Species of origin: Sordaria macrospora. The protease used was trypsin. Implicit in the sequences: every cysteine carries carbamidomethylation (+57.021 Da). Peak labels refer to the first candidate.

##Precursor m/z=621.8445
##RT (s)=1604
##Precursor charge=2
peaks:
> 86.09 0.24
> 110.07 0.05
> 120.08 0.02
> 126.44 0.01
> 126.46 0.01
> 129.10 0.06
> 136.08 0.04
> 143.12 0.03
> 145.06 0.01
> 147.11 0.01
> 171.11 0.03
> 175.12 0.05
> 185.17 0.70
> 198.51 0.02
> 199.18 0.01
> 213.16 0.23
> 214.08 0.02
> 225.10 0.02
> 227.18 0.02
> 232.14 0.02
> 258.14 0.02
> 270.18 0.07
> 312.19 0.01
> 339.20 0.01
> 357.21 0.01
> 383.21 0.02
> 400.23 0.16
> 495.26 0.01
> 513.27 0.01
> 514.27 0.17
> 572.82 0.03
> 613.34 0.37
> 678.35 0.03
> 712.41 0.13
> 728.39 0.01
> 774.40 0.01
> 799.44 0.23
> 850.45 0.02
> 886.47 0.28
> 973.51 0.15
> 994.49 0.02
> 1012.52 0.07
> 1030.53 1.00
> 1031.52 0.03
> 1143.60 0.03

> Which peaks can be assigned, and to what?
175.12: y1 +R; 232.14: y2 +G; 400.23: y4 +PA; 514.27: y5 +N; 613.34: y6 +V; 712.41: y7 +V; 799.44: y8 +S; 886.47: y9 +S; 973.51: y10 +S; 1030.53: y11 +G; 1143.60: y12 +I; 213.16: b2 +VI; 270.18: b3 +G; 357.21: b4 +S; 383.21: y4-NH3; 1012.52: y11-H2O; 339.20: b4-H2O; 513.27: b6-H2O; 185.17: a2; 143.12: internal-IG-CO; 145.06: internal-GS; 171.11: internal-IG; 258.14: internal-IGS; 86.09: immonium L/I

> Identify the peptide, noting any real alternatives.
VIGSSSVVNPAGR (99%)

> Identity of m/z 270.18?
The peak at m/z 270.18 belongs to b3, i.e. the first 3 residues (VIG), charge 1+.

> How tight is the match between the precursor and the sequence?
Calculation gives m/z 621.8437, hence an error of +1.3 ppm.